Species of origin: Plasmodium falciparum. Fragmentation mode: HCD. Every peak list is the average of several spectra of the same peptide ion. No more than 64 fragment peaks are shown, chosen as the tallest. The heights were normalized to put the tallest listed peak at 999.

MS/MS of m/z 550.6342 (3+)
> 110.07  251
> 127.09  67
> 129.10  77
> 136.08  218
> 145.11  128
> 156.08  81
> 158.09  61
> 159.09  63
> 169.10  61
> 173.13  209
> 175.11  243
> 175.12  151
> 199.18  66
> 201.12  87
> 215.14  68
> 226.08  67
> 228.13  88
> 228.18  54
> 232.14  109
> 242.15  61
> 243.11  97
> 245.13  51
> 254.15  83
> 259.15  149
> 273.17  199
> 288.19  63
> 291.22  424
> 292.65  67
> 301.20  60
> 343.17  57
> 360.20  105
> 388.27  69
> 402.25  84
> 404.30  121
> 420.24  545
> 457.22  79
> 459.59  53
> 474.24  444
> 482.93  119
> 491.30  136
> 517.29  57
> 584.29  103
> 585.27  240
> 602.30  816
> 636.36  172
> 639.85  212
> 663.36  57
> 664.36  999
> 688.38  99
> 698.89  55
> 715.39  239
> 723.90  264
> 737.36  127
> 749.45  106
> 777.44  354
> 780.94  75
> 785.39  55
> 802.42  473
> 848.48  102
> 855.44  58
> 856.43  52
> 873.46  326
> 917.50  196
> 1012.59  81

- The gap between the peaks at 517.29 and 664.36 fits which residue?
  The spacing of 147.07 matches phenylalanine (F), whose residue mass is 147.07.

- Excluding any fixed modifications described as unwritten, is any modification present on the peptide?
  Yes. Reportable: an iTRAQ 4-plex tag on the N-terminus.

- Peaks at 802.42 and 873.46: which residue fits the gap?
  The difference is 71.04, which corresponds to alanine (A), residue mass 71.04.

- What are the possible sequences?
  (itraq4)-QFPFLASIQNQGR (confidence 0.99)

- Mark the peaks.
  - y1, 175.12
- y2, 232.14
- y3, 360.20
- y4, 474.24
- y5, 602.30
- y6, 715.39
- y7, 802.42
- y8, 873.46
- b1, 273.17
- b2, 420.24
- b3, 517.29
- b4, 664.36
- b5, 777.44
- b6, 848.48
- y1-NH3, 158.09
- y3-NH3, 343.17
- y4-NH3, 457.22
- y5-NH3, 585.27
- y7-NH3, 785.39
- y8-H2O, 855.44
- y8-NH3, 856.43
- b7-H2O, 917.50
- a4, 636.36
- a5, 749.45
- internal SI-CO, 173.13
- internal SI, 201.12
- internal IQ, 242.15
- internal QN, 243.11
- internal FP, 245.13
- cleaved tag, 145.11

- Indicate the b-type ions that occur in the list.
  b1, b2, b3, b4, b5 and b6.

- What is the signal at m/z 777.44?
  That's b5 at m/z 777.44, in other words the first 5 residues (QFPFL), charge 1+.

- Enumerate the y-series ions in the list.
  y1, y2, y3, y4, y5, y6, y7 and y8.